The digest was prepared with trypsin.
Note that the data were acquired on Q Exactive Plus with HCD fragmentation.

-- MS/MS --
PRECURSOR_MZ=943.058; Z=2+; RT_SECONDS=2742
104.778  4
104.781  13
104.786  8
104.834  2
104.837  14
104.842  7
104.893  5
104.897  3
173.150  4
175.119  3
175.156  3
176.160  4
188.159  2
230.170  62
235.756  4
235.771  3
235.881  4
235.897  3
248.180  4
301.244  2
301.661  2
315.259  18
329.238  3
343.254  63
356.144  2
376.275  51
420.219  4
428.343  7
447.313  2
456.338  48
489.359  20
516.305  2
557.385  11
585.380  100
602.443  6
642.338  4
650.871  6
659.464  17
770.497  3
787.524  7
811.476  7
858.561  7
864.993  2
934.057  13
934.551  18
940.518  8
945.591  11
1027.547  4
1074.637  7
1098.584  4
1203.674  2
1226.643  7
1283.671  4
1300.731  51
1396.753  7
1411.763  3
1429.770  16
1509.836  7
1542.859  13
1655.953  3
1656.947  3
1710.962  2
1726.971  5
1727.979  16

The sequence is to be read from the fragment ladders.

Charge 2+ and m/z 943.058 put the neutral mass of the precursor at 1884.101 Da.

From a start of water plus a proton (19.018), the y ions read from the C-terminal end:
y1 376.275: +357.257 = K(+229.16)
y2 489.359: +113.084 = L/I
y3 602.443: +113.084 = L/I
y4 659.464: +57.021 = G
y5 787.524: +128.060 = Q
y6 858.561: +71.037 = A
y7 945.591: +87.030 = S
y8 1074.637: +129.046 = E
y9 1203.674: +129.037 = E
y10 1300.731: +97.057 = P
y11 1429.770: +129.039 = E
y12 1542.859: +113.089 = L/I
How far from the last y ion to MH+? 342.25 = L/I with the terminal +229.16

b series, N-terminal residue first, counted from a proton (1.007):
b1 343.254: +342.247 = L/I with the terminal +229.16
b2 456.338: +113.084 = L/I
b3 585.380: +129.042 = E
b5 811.476: +226.096 = possibly E + P
b6 940.518: +129.042 = E
b7 1027.547: +87.029 = S
b8 1098.584: +71.037 = A
b9 1226.643: +128.059 = Q
b10 1283.671: +57.028 = G
b11 1396.753: +113.082 = L/I
b12 1509.836: +113.083 = L/I
MH+ - H2O - last b ion: 357.26 = K(+229.16)

Match: [+229.1629]-LIEPEESAQGLLK[+229.1629], calculated mass 1884.097 Da. The ladders do not distinguish L from I.

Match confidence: firm, 99%
Ions assigned: [(230.170, "tag ion"), (315.259, "a1+"), (343.254, "b1+"), (356.144, "internal EPE"), (376.275, "y1+"), (428.343, "a2+"), (456.338, "b2+"), (489.359, "y2+"), (557.385, "a3+"), (585.380, "b3+"), (602.443, "y3+"), (650.871, "y10++"), (659.464, "y4+"), (770.497, "y5-NH3+"), (787.524, "y5+"), (811.476, "b5+"), (858.561, "y6+"), (934.057, "precursor-H2O++"), (934.551, "precursor-H2O++ 13C"), (940.518, "b6+"), (945.591, "y7+"), (1027.547, "b7+"), (1074.637, "y8+"), (1098.584, "b8+"), (1203.674, "y9+"), (1226.643, "b9+"), (1283.671, "b10+"), (1300.731, "y10+"), (1396.753, "b11+"), (1411.763, "y11-H2O+"), (1429.770, "y11+"), (1509.836, "b12+"), (1542.859, "y12+")]